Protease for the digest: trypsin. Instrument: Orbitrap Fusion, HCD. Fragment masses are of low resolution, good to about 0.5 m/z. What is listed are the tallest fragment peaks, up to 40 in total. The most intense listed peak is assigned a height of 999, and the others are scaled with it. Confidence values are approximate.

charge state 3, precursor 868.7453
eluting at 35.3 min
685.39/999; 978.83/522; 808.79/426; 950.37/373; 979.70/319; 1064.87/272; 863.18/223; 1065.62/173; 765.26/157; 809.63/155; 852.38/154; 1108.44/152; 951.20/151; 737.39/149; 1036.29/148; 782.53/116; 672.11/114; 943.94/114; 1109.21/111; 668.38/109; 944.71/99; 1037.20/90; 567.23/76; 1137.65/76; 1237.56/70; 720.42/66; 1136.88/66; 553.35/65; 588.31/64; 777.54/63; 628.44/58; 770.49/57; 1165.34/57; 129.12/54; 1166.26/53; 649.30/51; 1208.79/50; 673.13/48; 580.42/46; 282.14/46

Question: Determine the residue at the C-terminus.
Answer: The residue is arginine (R).

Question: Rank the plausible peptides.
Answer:
1) MGSGGSGDGPSVSWSQQTRPAAAVTGR (99%)

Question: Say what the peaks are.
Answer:
b8+	649.30
y13++	672.11
y20-H2O+++ or y20-NH3+++	685.39
y14++	765.26
y15++	808.79
precursor-H2O+++	863.18
y18++	950.37
y19++	978.83
y20++	1036.29
y21++	1064.87
y22++	1108.44
y24++	1165.34
y25++	1208.79

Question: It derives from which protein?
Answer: Centrosomal protein CCDC61 (Ccdc61, Q3UJV1), residues 369 to 395.

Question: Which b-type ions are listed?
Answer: b8.

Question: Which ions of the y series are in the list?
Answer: y13, y14, y15, y18, y19, y20, y21, y22, y24 and y25.

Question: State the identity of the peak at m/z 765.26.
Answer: Peak at m/z 765.26, assigned y14++: the last 14 residues (WSQQTRPAAAVTGR), charge 2+.